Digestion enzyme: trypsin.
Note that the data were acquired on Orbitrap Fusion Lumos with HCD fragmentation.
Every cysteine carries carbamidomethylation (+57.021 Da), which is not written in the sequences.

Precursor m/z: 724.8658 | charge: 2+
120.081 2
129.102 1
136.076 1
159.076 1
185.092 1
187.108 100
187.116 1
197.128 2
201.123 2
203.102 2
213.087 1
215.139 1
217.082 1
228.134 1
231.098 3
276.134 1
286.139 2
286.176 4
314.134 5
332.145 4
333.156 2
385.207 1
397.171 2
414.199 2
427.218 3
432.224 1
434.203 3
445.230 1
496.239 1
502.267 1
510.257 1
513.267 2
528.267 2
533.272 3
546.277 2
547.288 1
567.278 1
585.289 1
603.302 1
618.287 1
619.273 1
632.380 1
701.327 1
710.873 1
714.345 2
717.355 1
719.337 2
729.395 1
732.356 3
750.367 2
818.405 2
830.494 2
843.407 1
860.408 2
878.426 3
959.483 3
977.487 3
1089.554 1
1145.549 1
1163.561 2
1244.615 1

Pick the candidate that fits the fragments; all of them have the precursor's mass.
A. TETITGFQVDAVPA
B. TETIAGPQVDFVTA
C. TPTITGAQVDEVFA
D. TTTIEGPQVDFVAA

TETITGFQVDAVPA, choice A. Matches among the b and y ions: 11 for A, 3 for B, 1 for C and 3 for D.

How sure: very strong
Fragment annotation: 120.081 imm(F); 159.076 internal-TG; 187.108 y2; 197.128 internal-VP; 203.102 a2; 213.087 b2-H2O; 215.139 internal-TI; 228.134 internal-QV; 231.098 b2; 276.134 internal-FQ; 286.139 internal-VDA; 286.176 y3; 314.134 b3-H2O; 332.145 b3; 333.156 internal-GFQ; 385.207 internal-VDAV; 414.199 internal-QVDA; 427.218 b4-H2O; 432.224 internal-GFQV; 434.203 internal-TGFQ; 445.230 b4; 528.267 b5-H2O; 546.277 b5; 585.289 b6-H2O; 603.302 b6; 732.356 b7-H2O; 750.367 b7; 860.408 b8-H2O; 878.426 b8; 959.483 b9-H2O; 977.487 b9; 1145.549 b11-H2O; 1163.561 b11; 1244.615 b12-H2O